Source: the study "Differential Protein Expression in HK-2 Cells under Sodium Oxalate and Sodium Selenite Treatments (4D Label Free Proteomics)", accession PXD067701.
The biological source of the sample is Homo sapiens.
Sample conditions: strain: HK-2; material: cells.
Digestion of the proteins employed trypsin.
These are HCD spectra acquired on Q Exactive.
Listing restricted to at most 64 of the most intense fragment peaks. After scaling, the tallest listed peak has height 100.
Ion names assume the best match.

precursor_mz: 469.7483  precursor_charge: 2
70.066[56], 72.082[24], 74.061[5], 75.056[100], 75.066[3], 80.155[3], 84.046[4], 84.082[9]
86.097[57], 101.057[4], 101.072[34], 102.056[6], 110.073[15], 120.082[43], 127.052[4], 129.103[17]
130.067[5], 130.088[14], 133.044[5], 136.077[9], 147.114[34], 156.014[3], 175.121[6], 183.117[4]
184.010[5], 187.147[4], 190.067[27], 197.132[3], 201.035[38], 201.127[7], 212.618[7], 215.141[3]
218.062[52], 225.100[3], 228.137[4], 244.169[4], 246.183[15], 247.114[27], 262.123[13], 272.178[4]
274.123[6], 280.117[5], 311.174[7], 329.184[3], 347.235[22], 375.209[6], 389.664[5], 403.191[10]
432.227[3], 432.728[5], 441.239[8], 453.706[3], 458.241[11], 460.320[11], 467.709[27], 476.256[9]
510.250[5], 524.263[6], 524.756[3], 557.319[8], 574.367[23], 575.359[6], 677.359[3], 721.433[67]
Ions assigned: 147.114 [y1], 246.183 [y2], 347.235 [y3], 460.320 [y4], 574.367 [y5], 721.433 [y6], 441.239 [y7²⁺], 218.062 [b2], 129.103 [y1-H2O], 130.088 [y1-NH3], 432.227 [y7-H2O²⁺], 432.728 [y7-NH3²⁺], 190.067 [a2], 183.117 [TV-H2O internal], 187.147 [LT-CO internal], 197.132 [LT-H2O internal], 201.127 [TV internal], 215.141 [LT internal], 228.137 [NL internal], 262.123 [FN internal], 311.174 [NLT-H2O internal], 329.184 [NLT internal], 375.209 [FNL internal], 476.256 [FNLT internal], 72.082 [immonium V], 74.061 [immonium T], 84.082 [immonium K-NH3], 86.097 [immonium L/I], 120.082 [immonium F], 133.044 [immonium C(cam)]
Possible identities:
- GC(cam)FNLTVK 0.99
Monoisotopic mass: 937.4691 Da
Matched intensity: 53%
Backbone bonds with an ion: 7 of 7
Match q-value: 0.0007
Source protein: Histone deacetylase 2 (HDAC2, Q92769)
Organism: Homo sapiens
Neutral mass: 937.482 Da
Specificity: one end was not made by the enzyme